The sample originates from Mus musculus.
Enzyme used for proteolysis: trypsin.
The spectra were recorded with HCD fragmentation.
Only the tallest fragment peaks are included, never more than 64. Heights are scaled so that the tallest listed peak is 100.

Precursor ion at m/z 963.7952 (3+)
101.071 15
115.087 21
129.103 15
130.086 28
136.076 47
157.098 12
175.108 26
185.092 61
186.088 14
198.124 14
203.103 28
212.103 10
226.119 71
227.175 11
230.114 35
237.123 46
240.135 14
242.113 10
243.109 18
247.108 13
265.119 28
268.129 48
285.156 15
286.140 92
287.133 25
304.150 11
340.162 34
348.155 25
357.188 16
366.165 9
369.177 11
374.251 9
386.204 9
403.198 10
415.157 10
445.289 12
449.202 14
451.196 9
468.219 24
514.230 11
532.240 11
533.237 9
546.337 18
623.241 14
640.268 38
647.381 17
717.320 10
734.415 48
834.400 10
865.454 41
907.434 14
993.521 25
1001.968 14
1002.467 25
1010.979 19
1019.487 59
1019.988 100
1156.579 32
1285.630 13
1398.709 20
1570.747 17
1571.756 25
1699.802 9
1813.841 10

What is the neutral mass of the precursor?
Taking the proton mass 1.00728 off the m/z and then multiplying by 3 gives 2888.364 Da.

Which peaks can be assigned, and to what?
374.251 is y(3), 445.289 is y(4), 546.337 is y(5), 647.381 is y(6), 734.415 is y(7), 865.454 is y(8), 993.521 is y(9), 1156.579 is y(10), 1285.630 is y(11), 1398.709 is y(12), 1570.747 is y(14), 1019.487 is y(18)(2+), 203.103 is b(2), 304.150 is b(3), 129.103 is y(1)-18, 130.086 is y(1)-17, 1010.979 is y(18)-17(2+), 185.092 is b(2)-18, 286.140 is b(3)-18, 449.202 is b(4)-18, 834.400 is b(8)-18, 175.108 is a(2), 157.098 is internal GV, 186.088 is internal QG, 198.124 is internal PQ-28, 212.103 is internal TQ-18, 226.119 is internal PQ, 230.114 is internal TQ, 237.123 is internal TY-28, 243.109 is internal QN, 247.108 is internal TY-18, 265.119 is internal TY, 285.156 is internal QGV, 287.133 is internal TQG, 340.162 is internal PQN, 348.155 is internal TTY-18, 366.165 is internal TTY, 386.204 is internal TQGV, 415.157 is internal NQGD, 468.219 is internal PQNQ, 640.268 is internal PQNQGD, 101.071 is imm Q, 136.076 is imm Y, 1019.988 is y(18)(2+) iso1, 1571.756 is y(14) iso1

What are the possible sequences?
{"TTTYTQGVPQNQGDLEYQMSTTARAK": "confident, 99%"}